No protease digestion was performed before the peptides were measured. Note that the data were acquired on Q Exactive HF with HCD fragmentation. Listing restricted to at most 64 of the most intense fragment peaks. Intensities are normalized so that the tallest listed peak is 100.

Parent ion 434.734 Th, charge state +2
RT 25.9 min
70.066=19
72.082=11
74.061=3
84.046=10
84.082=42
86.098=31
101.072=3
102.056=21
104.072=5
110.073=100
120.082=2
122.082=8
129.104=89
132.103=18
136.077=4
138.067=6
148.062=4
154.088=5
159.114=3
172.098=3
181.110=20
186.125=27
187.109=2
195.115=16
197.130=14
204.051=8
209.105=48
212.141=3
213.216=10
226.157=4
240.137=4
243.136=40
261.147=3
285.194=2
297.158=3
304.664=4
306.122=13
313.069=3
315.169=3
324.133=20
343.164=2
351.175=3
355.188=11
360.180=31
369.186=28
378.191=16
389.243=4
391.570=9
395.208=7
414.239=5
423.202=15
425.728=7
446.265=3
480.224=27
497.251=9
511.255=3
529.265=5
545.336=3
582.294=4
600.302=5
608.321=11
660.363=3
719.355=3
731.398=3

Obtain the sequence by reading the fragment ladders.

The 2+ precursor ion, m/z 434.734, has neutral mass 867.453 Da.

The y ions, taken from the C-terminus, build up from water plus a proton (19.018):
y1 132.103: +113.085 = L/I
y2 261.147: +129.044 = E
y3 389.243: +128.096 = K
y4 446.265: +57.022 = G
y5 545.336: +99.071 = V
y6 660.363: +115.027 = D
y7 731.398: +71.035 = A
Step from the final y ion to the whole peptide (MH+): 137.06 = H

b ions in order from the N-terminus, measured from a proton (1.007):
b2 209.105: +208.098 = possibly A + H
b3 324.133: +115.028 = D
b4 423.202: +99.069 = V
b5 480.224: +57.022 = G
b6 608.321: +128.097 = K
Step from the last b ion to MH+ less water: 242.13 = possibly E + L/I, or K + N

The peptide comes out as HADVGKEL, calculated mass 867.445 Da. The steps do not tell L from I, so the letters chosen there are not shown by the ladders.

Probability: 99%
Identified fragments: y1 at 132.103 | y2 at 261.147 | y3 at 389.243 | y4 at 446.265 | y5 at 545.336 | y6 at 660.363 | y7 at 731.398 | b2 at 209.105 | b3 at 324.133 | b4 at 423.202 | b5 at 480.224 | b6 at 608.321 | b6^2+ at 304.664 | b7^2+ at 369.186 | y2-H2O at 243.136 | b3-H2O at 306.122 | b7-H2O at 719.355 | b7-H2O^2+ at 360.180 | a2 at 181.110 | a4 at 395.208 | precursor-H2O^2+ at 425.728 | GK internal at 186.125 | VGK internal at 285.194 | GKE-H2O internal at 297.158 | GKE internal at 315.169 | ADVG internal at 343.164 | VGKE internal at 414.239 | imm. V at 72.082 | imm. E-H2O at 84.046 | imm. K-NH3 at 84.082 | imm. L/I at 86.098 | imm. E at 102.056 | imm. H at 110.073